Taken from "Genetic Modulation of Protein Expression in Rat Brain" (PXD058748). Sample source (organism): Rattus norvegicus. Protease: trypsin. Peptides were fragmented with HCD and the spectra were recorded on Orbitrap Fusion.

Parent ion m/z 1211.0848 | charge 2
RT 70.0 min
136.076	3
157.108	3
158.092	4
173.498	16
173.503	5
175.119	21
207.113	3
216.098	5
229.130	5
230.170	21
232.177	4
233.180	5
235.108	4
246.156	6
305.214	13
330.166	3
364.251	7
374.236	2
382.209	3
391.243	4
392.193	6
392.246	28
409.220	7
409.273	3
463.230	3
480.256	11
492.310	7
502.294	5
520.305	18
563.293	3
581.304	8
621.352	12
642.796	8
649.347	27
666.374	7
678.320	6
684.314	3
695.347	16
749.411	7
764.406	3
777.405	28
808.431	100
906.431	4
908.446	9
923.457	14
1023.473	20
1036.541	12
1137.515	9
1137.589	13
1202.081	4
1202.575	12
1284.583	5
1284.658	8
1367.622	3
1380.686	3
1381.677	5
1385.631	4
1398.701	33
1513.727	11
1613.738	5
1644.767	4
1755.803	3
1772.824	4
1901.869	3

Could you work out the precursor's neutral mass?
A neutral mass of 2420.155 Da follows from (m/z − 1.00728) × 2.

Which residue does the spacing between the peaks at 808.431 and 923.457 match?
A gap of 115.026 fits aspartate (D), residue mass 115.027.

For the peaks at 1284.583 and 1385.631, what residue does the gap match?
The spacing of 101.048 matches threonine (T), whose residue mass is 101.048.

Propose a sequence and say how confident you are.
{"[+304.2071]-SQEQMDNFTLDINTAYAR": 0.99}

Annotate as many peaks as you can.
y(1): 175.12
y(2): 246.16
y(3): 409.22
y(4): 480.26
y(5): 581.30
y(6): 695.35
y(7): 808.43
y(8): 923.46
y(9): 1036.54
y(10): 1137.59
y(11): 1284.66
y(12): 1398.70
y(13): 1513.73
y(14): 1644.77
y(15): 1772.82
y(16): 1901.87
b(1): 392.25
b(2): 520.31
b(3): 649.35
b(4): 777.41
b(5): 908.45
b(6): 1023.47
b(7): 1137.52
b(8): 1284.58
b(9): 1385.63
b(11): 1613.74
y(1)-H2O: 157.11
y(1)-NH3: 158.09
y(2)-NH3: 229.13
y(3)-NH3: 392.19
y(4)-NH3: 463.23
y(5)-H2O: 563.29
y(6)-NH3: 678.32
y(8)-NH3: 906.43
y(12)-H2O: 1380.69
y(12)-NH3: 1381.68
y(15)-NH3: 1755.80
b(2)-H2O: 502.29
b(9)-H2O: 1367.62
a(1): 364.25
a(2): 492.31
a(3): 621.35
a(4): 749.41
precursor-H2O++: 1202.08
precursor-NH3++: 1202.58
internal-AY-CO: 207.11
internal-NT: 216.10
internal-AY: 235.11
internal-TLD: 330.17
imm(Y): 136.08
cleaved tag: 305.21

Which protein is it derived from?
MICOS complex subunit Mic60 (Immt, Q3KR86), residues 480 to 497.

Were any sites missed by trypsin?
No.